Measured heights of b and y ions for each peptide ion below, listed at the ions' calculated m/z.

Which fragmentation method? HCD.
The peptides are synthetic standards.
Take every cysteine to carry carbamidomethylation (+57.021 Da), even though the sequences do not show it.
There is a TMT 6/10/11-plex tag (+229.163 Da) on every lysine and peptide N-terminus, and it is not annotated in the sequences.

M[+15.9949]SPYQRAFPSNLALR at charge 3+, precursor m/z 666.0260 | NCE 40
```text
175.119: 95 = y1,
288.203: 7 = y2,
359.240: 6 = y3,
377.206: 5 = b1,
385.730: 8 = y7 2+,
459.264: 4 = y8 2+,
464.238: 13 = b2,
472.324: 7 = y4,
494.782: 2 = y9 2+,
504.760: 2 = b6 2+,
540.279: 2 = b7 2+,
572.833: 5 = y10 2+,
586.367: 9 = y5,
613.813: 6 = b8 2+,
636.862: 4 = y11 2+,
673.399: 18 = y6,
705.856: 2 = b10 2+,
718.394: 4 = y12 2+,
724.354: 9 = b4,
762.877: 11 = b11 2+,
766.920: 73 = y13 2+,
770.452: 100 = y7,
810.436: 37 = y14 2+,
819.419: 4 = b12 2+,
911.480: 3 = b14 2+,
917.520: 37 = y8,
988.557: 49 = y9
```

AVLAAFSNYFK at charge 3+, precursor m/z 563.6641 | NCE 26
```text
343.707: 7 = y3 2+,
376.276: 49 = y1,
513.360: 6 = b3,
523.344: 100 = y2,
584.397: 21 = b4,
655.434: 92 = b5,
686.407: 26 = y3,
800.450: 15 = y4,
802.502: 32 = b6,
887.482: 12 = y5,
889.534: 12 = b7,
1003.577: 26 = b8
```

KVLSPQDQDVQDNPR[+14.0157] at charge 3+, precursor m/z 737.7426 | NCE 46
```text
189.135: 65 = y1,
286.187: 58 = y2,
294.218: 90 = b1 2+,
343.752: 84 = b2 2+,
400.230: 100 = y3,
400.294: 73 = b3 2+,
443.810: 53 = b4 2+,
492.336: 2 = b5 2+,
515.257: 12 = y4,
556.366: 12 = b6 2+,
587.428: 75 = b1,
613.879: 33 = b7 2+,
643.316: 14 = y5,
686.497: 33 = b2,
735.422: 14 = b9 2+,
742.384: 30 = y6,
799.581: 19 = b3,
857.411: 10 = y7,
886.613: 14 = b4,
985.470: 12 = y8,
1100.497: 6 = y9,
1325.608: 3 = y11
```

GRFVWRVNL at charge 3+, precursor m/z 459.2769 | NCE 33
```text
132.102: 32 = y1,
222.150: 90 = b2 2+,
246.145: 12 = y2,
287.192: 6 = b1,
295.684: 8 = b3 2+,
345.213: 22 = y3,
393.735: 8 = y6 2+,
438.258: 40 = b5 2+,
501.314: 18 = y4,
516.309: 16 = b6 2+,
565.843: 14 = b7 2+,
687.394: 100 = y5,
689.430: 10 = b4,
786.462: 34 = y6,
933.531: 20 = y7
```

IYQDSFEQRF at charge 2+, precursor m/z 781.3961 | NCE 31
```text
166.086: 3 = y1,
322.187: 4 = y2,
343.254: 45 = b1,
450.246: 52 = y3,
506.318: 18 = b2,
579.289: 4 = y4,
634.376: 14 = b3,
698.857: 29 = b9 2+,
726.357: 5 = y5,
749.403: 96 = b4,
813.389: 100 = y6,
836.435: 31 = b5,
928.416: 14 = y7,
983.504: 24 = b6,
1056.474: 16 = y8,
1112.546: 56 = b7,
1219.538: 68 = y9,
1240.605: 11 = b8
```

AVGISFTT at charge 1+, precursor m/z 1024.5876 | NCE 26
```text
221.113: 1 = y2,
301.207: 27 = b1,
400.276: 54 = b2,
455.214: 1 = y4,
457.297: 38 = b3,
570.381: 100 = b4,
657.413: 68 = b5,
724.388: 11 = y7,
804.482: 63 = b6,
905.529: 89 = b7
```